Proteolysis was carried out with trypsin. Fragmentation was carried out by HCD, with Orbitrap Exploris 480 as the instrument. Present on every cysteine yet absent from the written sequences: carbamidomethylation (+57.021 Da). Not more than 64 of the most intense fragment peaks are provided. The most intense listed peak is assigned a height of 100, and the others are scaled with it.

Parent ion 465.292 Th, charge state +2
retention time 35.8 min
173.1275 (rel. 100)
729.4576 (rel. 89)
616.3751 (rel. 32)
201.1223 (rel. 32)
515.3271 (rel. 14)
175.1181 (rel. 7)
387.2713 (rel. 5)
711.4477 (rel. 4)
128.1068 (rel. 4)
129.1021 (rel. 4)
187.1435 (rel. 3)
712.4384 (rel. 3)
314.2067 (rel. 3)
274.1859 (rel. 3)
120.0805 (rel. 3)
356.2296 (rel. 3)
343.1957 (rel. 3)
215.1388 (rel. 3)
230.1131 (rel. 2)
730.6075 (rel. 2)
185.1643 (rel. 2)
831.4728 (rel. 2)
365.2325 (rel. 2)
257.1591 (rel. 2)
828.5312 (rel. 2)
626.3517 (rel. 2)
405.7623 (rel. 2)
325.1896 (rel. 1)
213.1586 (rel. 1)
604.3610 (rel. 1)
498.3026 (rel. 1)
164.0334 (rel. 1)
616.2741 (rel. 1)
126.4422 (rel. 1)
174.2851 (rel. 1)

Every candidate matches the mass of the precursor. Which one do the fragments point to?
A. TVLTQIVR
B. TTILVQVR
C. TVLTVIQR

TVLTQIVR (A). The b and y ion matches total 10 for A, 3 for B and 8 for C.

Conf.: firm
Fragment matches: 173.1275 = a2 | 729.4576 = y6 | 616.3751 = y5 | 201.1223 = b2 | 515.3271 = y4 | 175.1181 = y1 | 387.2713 = y3 | 711.4477 = y6-H2O | 187.1435 = int LT-CO | 712.4384 = y6-NH3 | 314.2067 = b3 | 274.1859 = y2 | 356.2296 = y6-H2O²⁺ | 343.1957 = int LTQ | 215.1388 = int LT | 230.1131 = int TQ | 185.1643 = int VL-CO | 365.2325 = y6²⁺ | 257.1591 = y2-NH3 | 828.5312 = y7 | 405.7623 = y7-H2O²⁺ | 213.1586 = int VL | 498.3026 = y4-NH3